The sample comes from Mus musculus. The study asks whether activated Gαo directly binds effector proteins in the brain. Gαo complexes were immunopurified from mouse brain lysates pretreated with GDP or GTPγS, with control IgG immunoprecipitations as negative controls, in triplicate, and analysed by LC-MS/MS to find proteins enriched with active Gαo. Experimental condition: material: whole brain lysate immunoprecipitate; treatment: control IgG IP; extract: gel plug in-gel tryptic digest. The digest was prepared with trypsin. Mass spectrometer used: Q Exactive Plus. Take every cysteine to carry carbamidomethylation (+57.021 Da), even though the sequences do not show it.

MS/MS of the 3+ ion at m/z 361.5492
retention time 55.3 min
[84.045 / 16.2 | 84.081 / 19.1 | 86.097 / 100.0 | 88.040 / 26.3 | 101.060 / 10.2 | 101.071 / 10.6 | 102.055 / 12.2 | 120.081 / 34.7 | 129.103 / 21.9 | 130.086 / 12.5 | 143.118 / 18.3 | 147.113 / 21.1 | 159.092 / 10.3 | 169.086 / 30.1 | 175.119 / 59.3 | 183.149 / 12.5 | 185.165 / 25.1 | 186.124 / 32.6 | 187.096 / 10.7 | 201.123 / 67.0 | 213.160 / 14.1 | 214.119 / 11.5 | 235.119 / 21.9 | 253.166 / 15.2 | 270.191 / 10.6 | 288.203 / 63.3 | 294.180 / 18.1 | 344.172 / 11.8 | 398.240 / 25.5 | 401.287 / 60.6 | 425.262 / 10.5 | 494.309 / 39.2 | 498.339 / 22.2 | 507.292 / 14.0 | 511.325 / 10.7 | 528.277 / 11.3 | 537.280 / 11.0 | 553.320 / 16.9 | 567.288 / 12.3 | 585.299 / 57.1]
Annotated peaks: 84.05 imm E-18, 86.10 imm L/I, 102.06 imm E, 175.12 y1, 253.17 b2-17, 270.19 b2, 288.20 y2, 401.29 y3, 498.34 y4, 528.28 b4, 567.29 b5-18, 585.30 b5
Leading candidate: LREEGPIIR, 0.99
Mods: none | Calculated monoisotopic mass: 1081.6244 Da | Backbone bonds with an ion: 6 of 8 | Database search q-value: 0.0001 | Source protein: Rho guanine nucleotide exchange factor 11 (Arhgef11, Q68FM7) | Protein's organism: Mus musculus | Precursor neutral mass: 1081.626 Da